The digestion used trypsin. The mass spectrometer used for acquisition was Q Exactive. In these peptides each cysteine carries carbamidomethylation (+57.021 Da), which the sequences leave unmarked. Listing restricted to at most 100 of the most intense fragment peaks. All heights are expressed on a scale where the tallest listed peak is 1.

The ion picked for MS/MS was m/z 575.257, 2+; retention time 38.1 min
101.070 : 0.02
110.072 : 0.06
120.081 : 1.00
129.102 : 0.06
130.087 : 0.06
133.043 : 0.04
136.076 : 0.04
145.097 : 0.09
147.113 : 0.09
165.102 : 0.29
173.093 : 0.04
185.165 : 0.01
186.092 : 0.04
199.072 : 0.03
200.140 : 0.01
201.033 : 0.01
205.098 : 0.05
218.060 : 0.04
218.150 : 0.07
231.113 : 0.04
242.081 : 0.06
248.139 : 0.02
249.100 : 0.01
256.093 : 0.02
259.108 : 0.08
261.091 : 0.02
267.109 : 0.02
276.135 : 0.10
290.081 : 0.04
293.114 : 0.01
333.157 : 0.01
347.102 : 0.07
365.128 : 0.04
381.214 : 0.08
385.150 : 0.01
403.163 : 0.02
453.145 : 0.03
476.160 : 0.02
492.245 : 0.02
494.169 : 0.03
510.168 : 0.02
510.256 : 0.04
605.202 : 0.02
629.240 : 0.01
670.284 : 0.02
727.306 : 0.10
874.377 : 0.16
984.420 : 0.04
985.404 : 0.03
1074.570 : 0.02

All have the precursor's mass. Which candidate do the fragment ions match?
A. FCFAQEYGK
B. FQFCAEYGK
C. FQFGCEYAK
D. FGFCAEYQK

It's C: FQFGCEYAK.

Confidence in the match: 0.99
Annotated peaks:
101.070  Q immonium
120.081  F immonium
129.102  y1-H2O
130.087  y1-NH3
133.043  C(cam) immonium
136.076  Y immonium
147.113  y1
200.140  y2-H2O
205.098  int. FG
218.060  int. GC
218.150  y2
248.139  a2
259.108  b2-NH3
276.135  b2
290.081  int. CE
293.114  int. EY
333.157  int. QFG
347.102  int. GCE
365.128  int. FGC
381.214  y3
453.145  int. CEY
492.245  y4-H2O
494.169  int. FGCE
510.168  int. GCEY
510.256  y4
670.284  y5
727.306  y6
874.377  y7
984.420  y8-H2O